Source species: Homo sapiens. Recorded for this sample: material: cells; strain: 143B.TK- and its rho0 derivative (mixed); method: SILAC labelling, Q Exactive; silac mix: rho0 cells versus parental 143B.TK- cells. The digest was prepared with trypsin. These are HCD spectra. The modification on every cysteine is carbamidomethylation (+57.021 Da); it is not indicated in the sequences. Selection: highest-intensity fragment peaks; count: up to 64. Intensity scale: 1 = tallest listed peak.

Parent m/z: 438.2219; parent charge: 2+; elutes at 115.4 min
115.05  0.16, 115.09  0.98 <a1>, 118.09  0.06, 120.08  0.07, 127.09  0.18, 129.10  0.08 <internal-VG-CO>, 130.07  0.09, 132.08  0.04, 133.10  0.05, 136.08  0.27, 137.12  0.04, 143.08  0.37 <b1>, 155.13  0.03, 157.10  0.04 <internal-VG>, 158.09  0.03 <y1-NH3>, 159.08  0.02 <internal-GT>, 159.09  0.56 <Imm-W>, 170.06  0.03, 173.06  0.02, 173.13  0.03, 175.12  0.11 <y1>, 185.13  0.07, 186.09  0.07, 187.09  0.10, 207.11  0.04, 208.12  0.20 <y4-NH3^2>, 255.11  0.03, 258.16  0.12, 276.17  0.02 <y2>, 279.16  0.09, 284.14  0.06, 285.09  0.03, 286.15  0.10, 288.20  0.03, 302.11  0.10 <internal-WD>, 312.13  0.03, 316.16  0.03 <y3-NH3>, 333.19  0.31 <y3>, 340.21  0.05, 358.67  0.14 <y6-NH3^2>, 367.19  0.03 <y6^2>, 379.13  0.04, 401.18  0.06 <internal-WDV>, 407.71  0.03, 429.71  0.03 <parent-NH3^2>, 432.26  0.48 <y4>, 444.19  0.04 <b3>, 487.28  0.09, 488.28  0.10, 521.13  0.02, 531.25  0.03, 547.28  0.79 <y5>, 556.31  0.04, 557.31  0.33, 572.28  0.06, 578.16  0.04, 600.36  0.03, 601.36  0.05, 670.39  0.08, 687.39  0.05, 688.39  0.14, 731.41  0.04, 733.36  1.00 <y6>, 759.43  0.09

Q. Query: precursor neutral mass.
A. The value is 874.429 Da, the product of (m/z − 1.00728) and 2.

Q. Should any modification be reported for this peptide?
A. Modified: yes (carbamylation on the N-terminus).

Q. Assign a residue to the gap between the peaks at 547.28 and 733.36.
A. They sit 186.08 apart, and that matches tryptophan (W) (residue mass 186.08).

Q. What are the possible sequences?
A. (+43.01)-VWDVGTR, probability 0.99

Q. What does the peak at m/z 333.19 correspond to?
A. The signal at m/z 333.19 corresponds to y3, namely the last 3 residues (GTR), charge 1+.

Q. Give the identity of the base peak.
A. m/z 733.36, ion y6, the last 6 residues (WDVGTR), charge 1+.

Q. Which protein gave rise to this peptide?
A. Superkiller complex protein 8 (SKIC8, Q9GZS3), residues 258 to 264.

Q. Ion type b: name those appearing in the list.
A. b1 and b3.